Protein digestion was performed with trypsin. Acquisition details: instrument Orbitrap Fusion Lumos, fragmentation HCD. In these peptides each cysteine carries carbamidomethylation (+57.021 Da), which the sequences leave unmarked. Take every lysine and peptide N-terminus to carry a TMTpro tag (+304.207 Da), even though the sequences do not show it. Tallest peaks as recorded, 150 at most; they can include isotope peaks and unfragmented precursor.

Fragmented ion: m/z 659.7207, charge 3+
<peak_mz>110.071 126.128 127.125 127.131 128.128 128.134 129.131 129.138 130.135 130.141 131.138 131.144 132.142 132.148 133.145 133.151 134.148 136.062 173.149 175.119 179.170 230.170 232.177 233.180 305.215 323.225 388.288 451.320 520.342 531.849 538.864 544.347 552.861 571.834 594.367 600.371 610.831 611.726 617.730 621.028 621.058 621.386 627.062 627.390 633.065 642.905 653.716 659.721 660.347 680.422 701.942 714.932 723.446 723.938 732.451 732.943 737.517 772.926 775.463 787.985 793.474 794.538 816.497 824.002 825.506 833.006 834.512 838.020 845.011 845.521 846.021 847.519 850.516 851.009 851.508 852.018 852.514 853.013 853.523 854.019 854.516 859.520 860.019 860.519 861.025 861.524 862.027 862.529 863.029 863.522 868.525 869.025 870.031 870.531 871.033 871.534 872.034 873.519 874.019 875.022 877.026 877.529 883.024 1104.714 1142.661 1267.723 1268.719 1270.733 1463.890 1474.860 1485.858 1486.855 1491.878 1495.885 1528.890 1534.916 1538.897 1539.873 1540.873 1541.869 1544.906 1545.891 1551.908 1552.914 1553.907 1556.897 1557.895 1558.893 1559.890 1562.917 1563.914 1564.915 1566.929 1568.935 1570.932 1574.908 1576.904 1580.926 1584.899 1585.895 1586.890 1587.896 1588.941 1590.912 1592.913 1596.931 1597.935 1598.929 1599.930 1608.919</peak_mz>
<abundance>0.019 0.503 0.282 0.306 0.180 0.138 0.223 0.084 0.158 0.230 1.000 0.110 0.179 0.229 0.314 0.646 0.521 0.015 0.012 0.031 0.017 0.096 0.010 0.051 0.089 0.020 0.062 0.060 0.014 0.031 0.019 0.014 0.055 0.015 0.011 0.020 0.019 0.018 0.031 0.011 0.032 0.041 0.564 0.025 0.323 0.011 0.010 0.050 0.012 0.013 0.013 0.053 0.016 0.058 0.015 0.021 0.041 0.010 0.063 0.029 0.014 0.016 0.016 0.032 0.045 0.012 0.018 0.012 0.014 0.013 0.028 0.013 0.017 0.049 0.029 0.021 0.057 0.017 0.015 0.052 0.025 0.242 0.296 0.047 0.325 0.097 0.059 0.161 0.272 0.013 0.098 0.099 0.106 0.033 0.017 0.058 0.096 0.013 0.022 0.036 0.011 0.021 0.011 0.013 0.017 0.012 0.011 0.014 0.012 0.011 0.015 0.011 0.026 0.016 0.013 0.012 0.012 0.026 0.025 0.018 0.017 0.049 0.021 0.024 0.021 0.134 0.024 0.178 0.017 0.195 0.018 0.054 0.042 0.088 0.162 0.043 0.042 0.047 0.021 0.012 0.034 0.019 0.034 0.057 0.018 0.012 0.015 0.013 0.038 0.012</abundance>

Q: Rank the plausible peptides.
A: KGPGRPTGS[+79.9663]K, probable, 95%

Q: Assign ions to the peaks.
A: 451.32 y1+; 737.52 b1+; 794.54 b2+; 1104.71 b5+; 552.86 b5++; 680.42 b8++; 520.34 y2-H3PO4+; 775.46 y5-H3PO4+; 1142.66 y9-H3PO4+; 571.83 y9-H3PO4++; 544.35 b5-NH3++; 642.91 b7-H2O++; 714.93 b9-H3PO4++; 627.06 prec-H3PO4+++; 653.72 prec-H2O+++; 659.72 prec+++; 305.22 whole tag; 126.13 reporter; 127.13 reporter; 127.13 reporter; 128.13 reporter; 128.13 reporter; 129.13 reporter; 129.14 reporter; 130.14 reporter; 130.14 reporter; 131.14 reporter; 131.14 reporter; 132.14 reporter; 132.15 reporter; 133.15 reporter; 133.15 reporter; 134.15 reporter

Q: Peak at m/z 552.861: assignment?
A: You are looking at b5++ at m/z 552.861, which corresponds to the first 5 residues (KGPGR), charge 2+.

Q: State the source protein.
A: High mobility group protein B2 (HMGB2, P26583), residues 173 to 182.

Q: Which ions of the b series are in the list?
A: b1, b2, b5 and b8.

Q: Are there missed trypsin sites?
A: The sequence shows 1: after K1.